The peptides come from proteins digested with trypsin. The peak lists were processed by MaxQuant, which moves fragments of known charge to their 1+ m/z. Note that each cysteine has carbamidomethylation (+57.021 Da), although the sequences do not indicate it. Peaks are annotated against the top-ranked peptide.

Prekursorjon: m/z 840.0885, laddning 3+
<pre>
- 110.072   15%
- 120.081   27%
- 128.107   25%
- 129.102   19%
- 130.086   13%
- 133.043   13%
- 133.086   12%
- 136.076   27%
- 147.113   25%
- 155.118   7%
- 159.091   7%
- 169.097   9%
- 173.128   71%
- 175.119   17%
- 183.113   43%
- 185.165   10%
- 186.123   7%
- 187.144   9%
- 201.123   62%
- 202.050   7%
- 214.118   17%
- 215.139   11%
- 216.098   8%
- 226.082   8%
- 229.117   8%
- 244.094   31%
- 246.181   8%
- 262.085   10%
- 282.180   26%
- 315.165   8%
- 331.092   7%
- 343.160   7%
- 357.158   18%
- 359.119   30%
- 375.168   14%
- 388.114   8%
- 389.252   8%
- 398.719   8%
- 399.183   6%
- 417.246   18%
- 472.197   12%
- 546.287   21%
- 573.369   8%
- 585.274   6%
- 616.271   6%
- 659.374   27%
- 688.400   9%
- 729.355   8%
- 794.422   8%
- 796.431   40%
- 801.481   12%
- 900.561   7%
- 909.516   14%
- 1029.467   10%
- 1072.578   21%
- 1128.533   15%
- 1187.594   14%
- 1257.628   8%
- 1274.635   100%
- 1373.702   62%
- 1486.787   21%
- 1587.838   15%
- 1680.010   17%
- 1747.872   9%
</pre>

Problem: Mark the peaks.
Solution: 147.113 [y1], 246.181 [y2], 417.246 [y4], 546.287 [y5], 659.374 [y6], 796.431 [y7], 398.719 [y7^2+], 909.516 [y8], 1072.578 [y9], 1187.594 [y10], 1274.635 [y11], 1373.702 [y12], 1486.787 [y13], 1587.838 [y14], 794.422 [y14^2+], 1747.872 [y15], 201.123 [b2], 129.102 [y1-18], 130.086 [y1-17], 183.113 [b2-18], 282.180 [b3-18], 1128.533 [b10-17], 173.128 [a2], 186.123 [int. VN-28], 187.144 [int. TL-28], 214.118 [int. VN], 215.139 [int. TL], 216.098 [int. NE-28], 226.082 [int. NE-18], 229.117 [int. DL], 244.094 [int. NE], 262.085 [int. CT], 315.165 [int. TVN], 343.160 [int. VNE], 357.158 [int. LCT-18], 359.119 [int. NED], 375.168 [int. LCT], 110.072 [imm H], 133.043 [imm C(cam)], 136.076 [imm Y]

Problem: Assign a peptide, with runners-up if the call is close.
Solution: VTVNEDLCTLVSDYLHLEGNVK
Assignment confidence: 99%
Close rivals: nothing close